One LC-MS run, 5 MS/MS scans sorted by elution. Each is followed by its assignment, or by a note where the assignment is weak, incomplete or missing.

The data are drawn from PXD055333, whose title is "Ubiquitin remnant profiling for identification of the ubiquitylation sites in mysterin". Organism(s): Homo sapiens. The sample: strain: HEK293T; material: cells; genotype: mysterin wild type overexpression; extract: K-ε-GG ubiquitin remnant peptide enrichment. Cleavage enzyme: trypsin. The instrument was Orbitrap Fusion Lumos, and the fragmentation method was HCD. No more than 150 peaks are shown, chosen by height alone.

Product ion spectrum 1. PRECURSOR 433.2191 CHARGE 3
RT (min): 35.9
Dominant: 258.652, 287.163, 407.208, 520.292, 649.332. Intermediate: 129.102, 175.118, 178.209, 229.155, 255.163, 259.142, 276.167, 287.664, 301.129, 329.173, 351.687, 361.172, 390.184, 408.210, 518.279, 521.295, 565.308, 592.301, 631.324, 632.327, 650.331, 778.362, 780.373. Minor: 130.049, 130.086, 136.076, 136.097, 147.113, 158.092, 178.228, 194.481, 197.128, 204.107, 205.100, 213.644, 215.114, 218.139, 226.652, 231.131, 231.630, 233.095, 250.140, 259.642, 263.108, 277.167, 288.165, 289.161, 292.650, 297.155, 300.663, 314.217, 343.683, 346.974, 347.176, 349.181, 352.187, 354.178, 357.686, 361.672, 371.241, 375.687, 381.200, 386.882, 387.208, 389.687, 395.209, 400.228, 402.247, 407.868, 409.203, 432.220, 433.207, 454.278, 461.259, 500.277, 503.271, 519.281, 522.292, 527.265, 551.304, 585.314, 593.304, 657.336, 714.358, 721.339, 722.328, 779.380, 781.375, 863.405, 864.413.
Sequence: KK(gg)M(ox)MEIMTR [highly likely, 85%] / K(gg)KM(ox)MEIMTR [less likely, 15%]
The doubt is over which residue is modified.
Modified residues: a diglycine remnant of ubiquitin on K2 and oxidation on M3
Bond coverage: 7 of 8
Protein: Small ribosomal subunit protein eS1 (RPS3A, P61247)
Position in protein: 166-174
Taxon: Homo sapiens
Assigned peaks for the leading candidate:
- y1-NH3, 158.09
- y1, 175.12
- y3^2+, 204.11
- int(MT-CO), 205.10
- int(MT), 233.10
- y2-NH3, 259.14
- y2, 276.17
- y2 M+1, 277.17
- b2, 371.24
- b5^2+, 389.69
- y3-NH3, 390.18
- y3, 407.21
- y3 M+1, 408.21
- b3-CH4SO, 454.28
- y4-NH3, 503.27
- b3, 518.28
- b3 M+1, 519.28
- y4, 520.29
- y4 M+1, 521.30
- y5-H2O, 631.32
- y5-H2O M+1, 632.33
- y5, 649.33
- y5 M+1, 650.33
- b5-CH4SO, 714.36
- b5, 778.36
- y6, 780.37
- y6 M+1, 781.38

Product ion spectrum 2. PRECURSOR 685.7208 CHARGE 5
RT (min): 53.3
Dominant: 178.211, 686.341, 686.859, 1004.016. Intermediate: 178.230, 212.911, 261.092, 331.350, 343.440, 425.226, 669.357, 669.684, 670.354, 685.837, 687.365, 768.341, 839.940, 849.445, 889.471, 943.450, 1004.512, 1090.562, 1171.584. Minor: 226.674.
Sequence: AMHQAQTMEGC(cam)SSPMVVKFADTQK(gg)DKEQK [less likely, 20%] / AMHQAQTMEGC(cam)SSPMVVKFADTQKDK(gg)EQK [less likely, 20%] / AMHQAQTMEGC(cam)SSPMVVK(gg)FADTQKDKEQK [less likely, 15%]
The doubt is over which residue is modified.
Assigned peaks for the leading candidate:
- y16^3+, 669.36
- b7, 768.34
- y13^2+, 839.94
- y6, 889.47
- y18^2+, 1090.56

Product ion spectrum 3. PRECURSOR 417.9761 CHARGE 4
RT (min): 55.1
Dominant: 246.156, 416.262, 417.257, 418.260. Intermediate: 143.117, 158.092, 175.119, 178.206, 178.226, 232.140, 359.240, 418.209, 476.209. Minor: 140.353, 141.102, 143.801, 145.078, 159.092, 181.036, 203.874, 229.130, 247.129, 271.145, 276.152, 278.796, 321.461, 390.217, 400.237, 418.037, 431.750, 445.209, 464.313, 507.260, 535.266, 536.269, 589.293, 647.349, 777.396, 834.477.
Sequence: SPNHVK(gg)ITDFGLAR [highly likely, 90%]
Modified residues: a diglycine remnant of ubiquitin on K6
Bond coverage: 6 of 13
Assigned peaks:
- y1-NH3, 158.09
- y1, 175.12
- y2-NH3, 229.13
- y2, 246.16
- y3, 359.24
- y4, 416.26
- b5, 535.27
- b5 M+1, 536.27
- b6, 777.40

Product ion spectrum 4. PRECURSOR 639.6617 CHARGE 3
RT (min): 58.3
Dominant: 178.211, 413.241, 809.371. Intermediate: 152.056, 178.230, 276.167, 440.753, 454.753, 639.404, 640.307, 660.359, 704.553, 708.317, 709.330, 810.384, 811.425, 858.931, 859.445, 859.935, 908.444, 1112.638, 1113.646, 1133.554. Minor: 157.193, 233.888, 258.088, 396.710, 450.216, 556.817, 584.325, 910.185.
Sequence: LSPPFK(gg)PQVTSETDTR [highly likely, 90%]
Modified residues: a diglycine remnant of ubiquitin on K6
Bond coverage: 6 of 15
Protein: RAC-alpha serine/threonine-protein kinase (AKT1, P31749)
Position in protein: 421-436
Taxon: Homo sapiens
Assigned peaks:
- y2, 276.17
- int(PPFK(gg)), 584.33
- y6, 708.32
- y7, 809.37
- y14^2+, 858.93
- y8, 908.44
- y10, 1133.55

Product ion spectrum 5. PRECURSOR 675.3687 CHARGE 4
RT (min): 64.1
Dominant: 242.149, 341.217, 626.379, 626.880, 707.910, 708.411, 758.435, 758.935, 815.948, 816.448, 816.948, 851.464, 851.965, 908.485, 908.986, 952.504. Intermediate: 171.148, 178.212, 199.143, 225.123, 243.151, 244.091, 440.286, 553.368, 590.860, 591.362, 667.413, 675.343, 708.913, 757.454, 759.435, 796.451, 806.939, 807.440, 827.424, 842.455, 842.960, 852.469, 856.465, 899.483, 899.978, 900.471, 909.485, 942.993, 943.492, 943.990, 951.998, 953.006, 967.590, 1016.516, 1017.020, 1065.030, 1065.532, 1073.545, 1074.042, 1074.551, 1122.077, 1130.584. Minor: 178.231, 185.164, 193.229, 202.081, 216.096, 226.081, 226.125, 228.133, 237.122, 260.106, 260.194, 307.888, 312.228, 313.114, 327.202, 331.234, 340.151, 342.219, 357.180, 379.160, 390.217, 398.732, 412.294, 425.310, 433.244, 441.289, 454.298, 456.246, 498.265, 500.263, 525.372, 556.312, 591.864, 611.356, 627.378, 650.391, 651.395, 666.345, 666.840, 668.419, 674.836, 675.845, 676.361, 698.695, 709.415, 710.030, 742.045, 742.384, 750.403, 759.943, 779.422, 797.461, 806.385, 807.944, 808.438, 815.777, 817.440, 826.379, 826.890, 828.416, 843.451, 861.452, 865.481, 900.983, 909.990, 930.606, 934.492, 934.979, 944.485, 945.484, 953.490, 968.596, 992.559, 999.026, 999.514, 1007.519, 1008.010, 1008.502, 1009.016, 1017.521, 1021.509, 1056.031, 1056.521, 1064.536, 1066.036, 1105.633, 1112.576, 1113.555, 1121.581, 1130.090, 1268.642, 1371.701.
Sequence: LQVVLNESNADTYAGRPLPSKAIK(gg) [about even, 55%] / LQVVLNESNADTYAGRPLPSK(gg)AIK [about even, 45%]
The doubt is over which residue is modified.
Protein: Structural maintenance of chromosomes flexible hinge domain-containing protein 1 (SMCHD1, A6NHR9)
Position in protein: 792-815
Taxon: Homo sapiens
Assigned peaks for the leading candidate:
- int(VV-CO), 171.15
- int(VV), 199.14
- int(SN), 202.08
- int(NE-CO), 216.10
- b2-NH3, 225.12
- int(NE-H2O), 226.08
- b2-NH3 M+1, 226.13
- int(QV), 228.13
- b2, 242.15
- b2 M+1, 243.15
- int(NE), 244.09
- int(VVL), 312.23
- int(QVV), 327.20
- b3, 341.22
- b3 M+1, 342.22
- b4, 440.29
- b4 M+1, 441.29
- int(VLNE), 456.25
- a5, 525.37
- b5, 553.37
- y10^2+, 590.86
- y10^2+ M+1, 591.36
- y10^2+ M+2, 591.86
- y11^2+, 626.38
- y11^2+ M+1, 626.88
- y11^2+ M+2, 627.38
- b6-NH3, 650.39
- b6-NH3 M+1, 651.40
- b6, 667.41
- b6 M+1, 668.42
- y12^2+, 707.91
- y12^2+ M+1, 708.41
- y12^2+ M+2, 708.91
- y12^2+ M+3, 709.42
- y6, 757.45
- y13^2+, 758.44
- y13^2+ M+1, 758.94
- y13^2+ M+2, 759.44
- y13^2+ M+3, 759.94
- b7-NH3, 779.42
- b7, 796.45
- b7 M+1, 797.46
- y14-H2O^2+, 806.94
- y14-NH3^2+, 807.44
- y14-NH3^2+ M+1, 807.94
- y14^2+, 815.95
- y14^2+ M+1, 816.45
- y14^2+ M+2, 816.95
- y15-H2O^2+, 842.46
- y15-H2O^2+ M+1, 842.96
- y15^2+, 851.46
- y15^2+ M+1, 851.97
- y15^2+ M+2, 852.47
- b8-H2O, 865.48
- y16-H2O^2+, 899.48
- y16-NH3^2+, 899.98
- y16^2+, 908.49
- y16^2+ M+1, 908.99
- y16^2+ M+2, 909.49
- y16^2+ M+3, 909.99
- y17-H2O^2+, 942.99
- y17-NH3^2+, 943.49
- y17-NH3^2+ M+1, 943.99
- y17-NH3^2+ M+2, 944.49
- y17^2+, 952.00
- y17^2+ M+1, 952.50
- y17^2+ M+2, 953.01
- y8, 967.59
- y8 M+1, 968.60
- y18-H2O^2+, 1007.52
- y18^2+, 1016.52
- y18^2+ M+1, 1017.02
- y18^2+ M+2, 1017.52
- y19-H2O^2+, 1064.54
- y19-NH3^2+, 1065.03
- y19-NH3^2+ M+1, 1065.53
- y19-NH3^2+ M+2, 1066.04
- y19^2+, 1073.55
- y19^2+ M+1, 1074.04
- y19^2+ M+2, 1074.55
- y20-NH3^2+, 1121.58
- y20-NH3^2+ M+1, 1122.08
- y20^2+, 1130.09
- y20^2+ M+1, 1130.58